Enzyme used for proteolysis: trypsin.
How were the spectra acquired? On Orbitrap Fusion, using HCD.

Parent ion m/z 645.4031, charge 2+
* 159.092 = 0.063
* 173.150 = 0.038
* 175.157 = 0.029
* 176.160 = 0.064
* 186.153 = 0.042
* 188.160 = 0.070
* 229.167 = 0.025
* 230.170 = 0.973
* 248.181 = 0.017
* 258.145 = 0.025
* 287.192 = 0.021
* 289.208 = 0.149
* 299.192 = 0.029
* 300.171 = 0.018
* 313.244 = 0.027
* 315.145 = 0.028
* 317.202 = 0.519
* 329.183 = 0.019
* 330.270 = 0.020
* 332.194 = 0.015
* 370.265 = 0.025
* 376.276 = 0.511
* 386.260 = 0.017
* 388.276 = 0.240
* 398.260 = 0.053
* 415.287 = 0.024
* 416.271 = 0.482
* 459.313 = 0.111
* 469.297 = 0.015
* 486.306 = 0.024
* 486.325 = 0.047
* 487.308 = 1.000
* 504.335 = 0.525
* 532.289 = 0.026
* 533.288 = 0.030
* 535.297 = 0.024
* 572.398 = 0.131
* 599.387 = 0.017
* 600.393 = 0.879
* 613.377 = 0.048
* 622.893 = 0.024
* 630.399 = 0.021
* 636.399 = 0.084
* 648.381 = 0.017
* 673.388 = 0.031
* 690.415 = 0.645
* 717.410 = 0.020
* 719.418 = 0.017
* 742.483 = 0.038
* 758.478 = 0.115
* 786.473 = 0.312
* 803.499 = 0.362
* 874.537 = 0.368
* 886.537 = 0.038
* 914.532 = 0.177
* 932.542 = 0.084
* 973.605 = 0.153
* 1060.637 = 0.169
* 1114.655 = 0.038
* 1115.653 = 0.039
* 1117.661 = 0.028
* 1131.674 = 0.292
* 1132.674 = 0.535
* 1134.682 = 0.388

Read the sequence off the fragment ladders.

The neutral mass of the precursor (m/z 645.4031, 2+) is 1288.792 Da.

The y-ion series, read from the C-terminus, with a start of 19.018 (water plus a proton):
y1 376.276: +357.258 = K(+229.16)
y2 504.335: +128.059 = Q
y3 690.415: +186.080 = W
y4 803.499: +113.084 = L/I
y5 874.537: +71.038 = A
y6 973.605: +99.068 = V
What remains between the final y ion and the whole peptide (MH+)? 316.19 = S with the terminal +229.16

b series, N-terminal residue first, counted from a proton (1.007):
b1 317.202: +316.195 = S with the terminal +229.16
b2 416.271: +99.069 = V
b3 487.308: +71.037 = A
b4 600.393: +113.085 = L/I
b5 786.473: +186.080 = W
b6 914.532: +128.059 = Q
MH+ less water exceeds the last b ion by 357.26, corresponding to K(+229.16)

Matched to [TMT6plex]-SVALWQK[TMT6plex], 1288.791 Da calc. The mass differences alone cannot distinguish L from I.

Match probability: 0.99
Fragment ions: 376.276 = y1, 504.335 = y2, 690.415 = y3, 803.499 = y4, 874.537 = y5, 973.605 = y6, 317.202 = b1, 416.271 = b2, 487.308 = b3, 600.393 = b4, 786.473 = b5, 914.532 = b6, 486.325 = y2-H2O, 673.388 = y3-NH3, 398.260 = b2-H2O, 469.297 = b3-H2O, 289.208 = a1, 388.276 = a2, 459.313 = a3, 572.398 = a4, 758.478 = a5, 886.537 = a6, 636.399 = p-H2O^2+, 300.171 = int(LW), 315.145 = int(WQ), 159.092 = imm. W, 230.170 = cleaved tag